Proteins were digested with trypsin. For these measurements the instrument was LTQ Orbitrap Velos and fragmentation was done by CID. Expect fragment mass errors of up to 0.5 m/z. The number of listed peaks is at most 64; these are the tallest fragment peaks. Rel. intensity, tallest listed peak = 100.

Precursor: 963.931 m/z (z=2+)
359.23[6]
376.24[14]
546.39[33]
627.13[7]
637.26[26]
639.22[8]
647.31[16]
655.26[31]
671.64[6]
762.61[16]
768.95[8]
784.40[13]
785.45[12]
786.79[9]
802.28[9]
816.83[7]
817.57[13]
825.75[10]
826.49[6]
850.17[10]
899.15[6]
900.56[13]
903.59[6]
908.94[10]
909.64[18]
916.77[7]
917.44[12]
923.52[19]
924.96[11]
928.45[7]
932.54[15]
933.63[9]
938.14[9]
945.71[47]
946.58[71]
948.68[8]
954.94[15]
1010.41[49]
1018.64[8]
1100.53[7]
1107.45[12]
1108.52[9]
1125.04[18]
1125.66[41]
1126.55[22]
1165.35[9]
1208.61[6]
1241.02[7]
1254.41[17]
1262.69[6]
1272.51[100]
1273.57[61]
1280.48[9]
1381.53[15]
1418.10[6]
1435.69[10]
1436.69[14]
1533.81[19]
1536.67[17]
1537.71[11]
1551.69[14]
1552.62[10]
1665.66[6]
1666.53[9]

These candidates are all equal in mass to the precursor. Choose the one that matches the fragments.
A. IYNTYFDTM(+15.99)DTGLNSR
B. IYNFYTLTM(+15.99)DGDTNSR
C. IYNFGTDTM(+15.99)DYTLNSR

Answer: A
b and y ions matched in the spectrum: 22 for A, 8 for B and 6 for C.

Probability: 99%
Peak labels: 1272.51 -> y11, 1273.57 -> y11 M+1, 1010.41 -> y9, 1125.66 -> y10, 546.39 -> y5, 655.26 -> b5, 637.26 -> b5-H2O, 1126.55 -> y10 M+1, 1533.81 -> b13-H2O, 909.64 -> y8, 1536.67 -> y13, 762.61 -> y7, 647.31 -> y6, 954.94 -> p-H2O 2+, 1381.53 -> b11, 1551.69 -> b13, 376.24 -> y3, 900.56 -> b7-NH3, 784.40 -> b6-H2O, 1107.45 -> y10-H2O, 917.44 -> b7, 1537.71 -> y13 M+1, 825.75 -> y14 2+, 1552.62 -> b13 M+1, 1435.69 -> y12, 1108.52 -> y10-H2O M+1, 1165.35 -> b9, 1280.48 -> b10, 802.28 -> b6, 768.95 -> y13 2+, 1018.64 -> b8, 816.83 -> y14-H2O 2+, 627.13 -> a5, 1262.69 -> b10-H2O, 359.23 -> y3-NH3, 1665.66 -> b14